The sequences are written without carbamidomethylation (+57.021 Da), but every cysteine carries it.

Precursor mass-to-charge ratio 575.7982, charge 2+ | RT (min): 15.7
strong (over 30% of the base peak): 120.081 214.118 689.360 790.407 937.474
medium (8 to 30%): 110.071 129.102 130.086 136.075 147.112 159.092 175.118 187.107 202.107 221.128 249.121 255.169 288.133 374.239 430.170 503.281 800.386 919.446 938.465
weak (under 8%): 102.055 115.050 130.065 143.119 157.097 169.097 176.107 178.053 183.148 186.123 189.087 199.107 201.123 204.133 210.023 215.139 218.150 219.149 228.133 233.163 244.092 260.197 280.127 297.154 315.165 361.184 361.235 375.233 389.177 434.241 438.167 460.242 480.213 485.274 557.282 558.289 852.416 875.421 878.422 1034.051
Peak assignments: 102.055 immonium E, 115.050 b2+, 120.081 immonium F, 129.102 y1-H2O+, 130.086 y1-NH3+, 147.112 y1+, 157.097 internal-GV, 159.092 immonium W, 186.123 a3+, 214.118 b3+, 221.128 internal-FT-CO, 228.133 internal-NI, 244.092 internal-EN, 249.121 internal-FT, 260.197 y2+, 288.133 internal-TW, 361.184 b4+, 374.239 y3+, 430.170 internal-WEN, 485.274 y4-H2O+, 503.281 y4+, 689.360 y5+, 790.407 y6+, 937.474 y7+
Best candidate: GGVFTWENIK
Confidence: high
Matched intensity: 66% | Cleavages seen: 8 of 9 | Protein: ABC transporter G family member 9 (abcG9, Q8T683) | Location: 819-828 | Residues whose order the peaks leave open: none

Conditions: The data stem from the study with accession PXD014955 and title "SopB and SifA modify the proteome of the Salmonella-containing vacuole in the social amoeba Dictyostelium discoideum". The study's record names Dictyostelium discoideum and Salmonella enterica subsp. enterica serovar Typhimurium str. 14028S. Vacuole-enriched fractions run on NuPAGE 4-12% gel, each lane cut into 10 slices, reduced, alkylated, in-gel trypsin digestion, C18 desalting; nano-LC (EASY-nLC 1000, 15 cm C18, 30 min gradient) on Q Exactive Plus, DDA top-10 HCD. Sample details: fraction: gel slice 1. For digestion, trypsin was used. Spectra were acquired by HCD fragmentation.